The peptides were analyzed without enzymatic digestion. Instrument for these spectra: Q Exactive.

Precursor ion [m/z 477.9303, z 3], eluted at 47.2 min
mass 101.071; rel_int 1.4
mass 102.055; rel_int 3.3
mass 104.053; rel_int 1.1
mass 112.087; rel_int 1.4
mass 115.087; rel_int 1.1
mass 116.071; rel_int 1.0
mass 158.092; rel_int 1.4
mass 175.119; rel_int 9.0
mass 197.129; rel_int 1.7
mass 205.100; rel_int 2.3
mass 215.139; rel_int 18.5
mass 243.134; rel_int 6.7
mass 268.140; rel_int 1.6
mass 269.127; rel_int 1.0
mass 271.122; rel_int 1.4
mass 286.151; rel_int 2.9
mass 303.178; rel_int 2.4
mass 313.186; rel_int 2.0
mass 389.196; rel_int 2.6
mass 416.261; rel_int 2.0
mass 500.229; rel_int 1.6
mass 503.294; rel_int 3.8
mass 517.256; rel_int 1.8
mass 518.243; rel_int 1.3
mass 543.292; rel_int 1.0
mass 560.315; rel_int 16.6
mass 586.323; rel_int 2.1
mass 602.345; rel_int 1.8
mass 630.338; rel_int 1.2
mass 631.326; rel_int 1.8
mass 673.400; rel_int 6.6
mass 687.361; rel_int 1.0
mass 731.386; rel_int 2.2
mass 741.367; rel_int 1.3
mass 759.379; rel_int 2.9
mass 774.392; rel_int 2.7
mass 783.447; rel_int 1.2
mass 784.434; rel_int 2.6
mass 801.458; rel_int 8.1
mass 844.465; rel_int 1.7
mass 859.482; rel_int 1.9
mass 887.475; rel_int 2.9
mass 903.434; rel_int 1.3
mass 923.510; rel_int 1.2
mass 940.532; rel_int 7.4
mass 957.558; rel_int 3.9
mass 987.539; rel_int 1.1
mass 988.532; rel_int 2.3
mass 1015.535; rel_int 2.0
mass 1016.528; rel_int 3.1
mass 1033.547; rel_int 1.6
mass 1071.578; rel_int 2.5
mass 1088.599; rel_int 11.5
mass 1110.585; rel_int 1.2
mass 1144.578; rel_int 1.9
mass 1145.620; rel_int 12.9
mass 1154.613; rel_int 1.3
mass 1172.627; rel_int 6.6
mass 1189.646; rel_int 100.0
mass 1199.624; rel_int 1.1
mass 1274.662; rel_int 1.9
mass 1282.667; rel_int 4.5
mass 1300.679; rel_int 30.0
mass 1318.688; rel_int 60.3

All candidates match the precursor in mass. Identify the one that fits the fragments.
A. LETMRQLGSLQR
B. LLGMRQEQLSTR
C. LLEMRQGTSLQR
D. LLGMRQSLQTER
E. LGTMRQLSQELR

Choose A, LETMRQLGSLQR. Matched b and y ions per candidate: 15 for A, 2 for B, 6 for C, 2 for D and 7 for E.

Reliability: 99%
Peak identities: 1189.646 y10, 1318.688 y11, 1300.679 y11-H2O, 215.139 a2, 560.315 y5, 1088.599 y9, 175.119 y1, 801.458 y7, 940.532 y8-NH3, 243.134 b2, 673.400 y6, 1172.627 y10-NH3, 957.558 y8, 503.294 y4, 102.055 immonium E, 1016.528 b9, 759.379 b6, 286.151 y2-NH3, 389.196 TMR internal, 784.434 y7-NH3, 1071.578 y9-NH3, 303.178 y2, 731.386 a6, 586.323 y10-H2O^2, 416.261 y3, 631.326 b5, 517.256 TMRQ internal, 101.071 immonium Q, 112.087 immonium R-NH3, 158.092 y1-NH3, 741.367 b6-H2O, 518.243 ETMR internal, 783.447 y7-H2O, 104.053 immonium M, 543.292 y5-NH3